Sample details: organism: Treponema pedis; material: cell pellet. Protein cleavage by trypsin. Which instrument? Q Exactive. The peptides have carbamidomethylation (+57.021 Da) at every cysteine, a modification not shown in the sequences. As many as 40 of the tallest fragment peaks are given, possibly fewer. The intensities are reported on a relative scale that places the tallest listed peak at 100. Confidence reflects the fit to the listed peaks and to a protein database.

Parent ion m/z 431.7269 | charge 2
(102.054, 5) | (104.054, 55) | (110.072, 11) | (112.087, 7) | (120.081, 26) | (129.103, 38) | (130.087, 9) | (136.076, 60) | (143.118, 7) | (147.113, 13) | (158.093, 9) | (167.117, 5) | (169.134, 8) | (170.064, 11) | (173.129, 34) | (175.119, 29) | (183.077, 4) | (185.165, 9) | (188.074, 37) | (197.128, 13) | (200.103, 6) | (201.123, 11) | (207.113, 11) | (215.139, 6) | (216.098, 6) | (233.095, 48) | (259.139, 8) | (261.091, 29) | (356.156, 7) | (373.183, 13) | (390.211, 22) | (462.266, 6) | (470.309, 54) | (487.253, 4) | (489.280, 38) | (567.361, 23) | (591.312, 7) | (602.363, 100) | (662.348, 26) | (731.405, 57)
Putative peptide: MELVNTR (prob. 99%)
Formula: C35H63N11O12S; Calculated monoisotopic mass: 861.4378 Da; Error: +1.6 ppm; Bonds covered: 5 of 6; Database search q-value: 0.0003; Protein: Uncharacterized protein (TPE_2316, S5ZWL6); Residues: 80-86; Residues the ladder does not order: N5-T6
Peak labels: 175.119: y1; 390.211: y3; 489.280: y4; 602.363: y5; 731.405: y6; 261.091: b2; 158.093: y1-NH3; 259.139: y2-NH3; 373.183: y3-NH3; 233.095: a2; 216.098: NT internal; 102.054: imm(E); 104.054: imm(M); 112.087: imm(R-NH3)